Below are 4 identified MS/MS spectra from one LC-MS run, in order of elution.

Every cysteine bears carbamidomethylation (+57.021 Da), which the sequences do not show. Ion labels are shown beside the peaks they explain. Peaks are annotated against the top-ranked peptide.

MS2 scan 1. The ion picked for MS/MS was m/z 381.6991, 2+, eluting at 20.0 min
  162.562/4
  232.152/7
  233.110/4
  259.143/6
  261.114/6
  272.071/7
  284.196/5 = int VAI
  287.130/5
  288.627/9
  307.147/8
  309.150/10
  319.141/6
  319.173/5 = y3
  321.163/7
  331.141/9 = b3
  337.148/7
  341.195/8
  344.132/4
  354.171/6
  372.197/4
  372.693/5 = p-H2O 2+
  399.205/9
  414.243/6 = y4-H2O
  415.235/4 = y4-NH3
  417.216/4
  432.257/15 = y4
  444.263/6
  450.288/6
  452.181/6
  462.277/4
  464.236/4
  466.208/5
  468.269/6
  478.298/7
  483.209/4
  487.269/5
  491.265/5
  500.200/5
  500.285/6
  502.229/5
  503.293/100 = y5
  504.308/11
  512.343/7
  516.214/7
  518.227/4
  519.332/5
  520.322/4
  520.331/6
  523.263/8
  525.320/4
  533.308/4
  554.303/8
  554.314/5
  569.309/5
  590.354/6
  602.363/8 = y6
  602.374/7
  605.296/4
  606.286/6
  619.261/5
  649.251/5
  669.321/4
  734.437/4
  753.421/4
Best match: CVAISGR (fairly high)
Modified residues: only the fixed ones
Monoisotopic mass: 761.3854 Da
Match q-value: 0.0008

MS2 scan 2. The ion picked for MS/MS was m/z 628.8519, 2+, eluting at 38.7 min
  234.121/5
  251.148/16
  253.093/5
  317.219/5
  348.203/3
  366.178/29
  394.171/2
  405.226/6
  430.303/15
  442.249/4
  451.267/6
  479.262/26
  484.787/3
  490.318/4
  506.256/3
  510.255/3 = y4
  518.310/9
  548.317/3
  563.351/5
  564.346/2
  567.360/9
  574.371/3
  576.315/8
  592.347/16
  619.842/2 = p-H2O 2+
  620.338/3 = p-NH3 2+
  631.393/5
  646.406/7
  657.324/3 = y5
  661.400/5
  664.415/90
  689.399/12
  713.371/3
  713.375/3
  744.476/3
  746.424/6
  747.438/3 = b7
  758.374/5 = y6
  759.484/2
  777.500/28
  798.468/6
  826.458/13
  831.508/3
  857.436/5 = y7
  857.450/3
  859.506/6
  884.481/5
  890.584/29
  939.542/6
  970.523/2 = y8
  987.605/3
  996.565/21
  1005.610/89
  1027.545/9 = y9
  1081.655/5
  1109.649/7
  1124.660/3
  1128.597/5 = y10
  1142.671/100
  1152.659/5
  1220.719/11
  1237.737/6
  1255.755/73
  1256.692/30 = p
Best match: KTGIVTFFSEK (fairly high)
Modified residues: none
Monoisotopic mass: 1255.6812 Da
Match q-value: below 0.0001

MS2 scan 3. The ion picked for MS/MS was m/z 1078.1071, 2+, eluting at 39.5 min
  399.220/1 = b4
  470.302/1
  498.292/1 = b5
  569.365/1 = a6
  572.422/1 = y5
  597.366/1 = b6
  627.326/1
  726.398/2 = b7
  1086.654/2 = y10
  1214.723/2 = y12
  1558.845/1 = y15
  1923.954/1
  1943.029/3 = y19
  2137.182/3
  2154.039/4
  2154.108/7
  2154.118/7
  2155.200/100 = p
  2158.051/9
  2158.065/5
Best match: IVGEVVESQGAGQTVEILAKK (fairly high)
Modified residues: none
Monoisotopic mass: 2154.1896 Da
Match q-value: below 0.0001

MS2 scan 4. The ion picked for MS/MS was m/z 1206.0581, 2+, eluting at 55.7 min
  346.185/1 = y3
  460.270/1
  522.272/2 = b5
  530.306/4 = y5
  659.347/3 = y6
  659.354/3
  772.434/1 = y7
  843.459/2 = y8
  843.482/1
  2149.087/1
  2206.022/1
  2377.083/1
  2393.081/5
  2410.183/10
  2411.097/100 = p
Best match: GFGFIEMNDDEGQQAIEALNGR (fairly high)
Modified residues: none
Monoisotopic mass: 2410.0859 Da
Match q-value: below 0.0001

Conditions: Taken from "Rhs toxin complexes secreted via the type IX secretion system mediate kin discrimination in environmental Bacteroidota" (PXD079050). The sample analysed here came from Chryseobacterium nematophagum. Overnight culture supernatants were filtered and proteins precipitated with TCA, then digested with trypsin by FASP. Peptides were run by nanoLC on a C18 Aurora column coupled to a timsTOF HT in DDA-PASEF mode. Recorded for this sample: material: culture supernatant (secreted proteins); time: overnight culture; extract: TCA precipitation. Enzyme: trypsin. Instrument | timsTOF HT.